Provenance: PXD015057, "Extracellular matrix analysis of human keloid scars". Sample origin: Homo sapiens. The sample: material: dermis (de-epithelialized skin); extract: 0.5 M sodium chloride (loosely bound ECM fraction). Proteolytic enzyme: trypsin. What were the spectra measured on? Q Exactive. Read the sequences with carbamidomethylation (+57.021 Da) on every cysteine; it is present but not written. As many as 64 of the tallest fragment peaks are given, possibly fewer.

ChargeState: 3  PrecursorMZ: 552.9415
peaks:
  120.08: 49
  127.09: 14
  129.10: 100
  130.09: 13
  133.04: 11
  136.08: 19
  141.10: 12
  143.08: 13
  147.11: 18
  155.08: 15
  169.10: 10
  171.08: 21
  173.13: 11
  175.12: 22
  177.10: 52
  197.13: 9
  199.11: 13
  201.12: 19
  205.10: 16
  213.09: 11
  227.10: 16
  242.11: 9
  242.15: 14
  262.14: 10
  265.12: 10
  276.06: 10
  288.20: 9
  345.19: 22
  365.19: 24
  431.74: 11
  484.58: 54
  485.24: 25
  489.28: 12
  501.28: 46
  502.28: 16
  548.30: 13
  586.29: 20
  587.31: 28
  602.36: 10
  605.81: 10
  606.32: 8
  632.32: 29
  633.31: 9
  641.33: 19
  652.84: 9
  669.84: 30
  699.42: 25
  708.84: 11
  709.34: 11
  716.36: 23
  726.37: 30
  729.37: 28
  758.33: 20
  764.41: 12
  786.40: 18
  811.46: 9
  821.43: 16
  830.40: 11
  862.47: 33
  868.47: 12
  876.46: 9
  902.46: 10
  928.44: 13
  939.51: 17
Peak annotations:
501.28: y5
632.32: y6
729.37: y7
485.24: b5
365.19: y7++
175.12: y1
345.19: y3
171.08: b2
758.33: b8
786.40: y8
928.44: b10
143.08: a2
ID: GP[+15.9949]KGETGDLGPMGVP[+15.9949]GR
ID confidence: 35%
Other candidates: something else 65%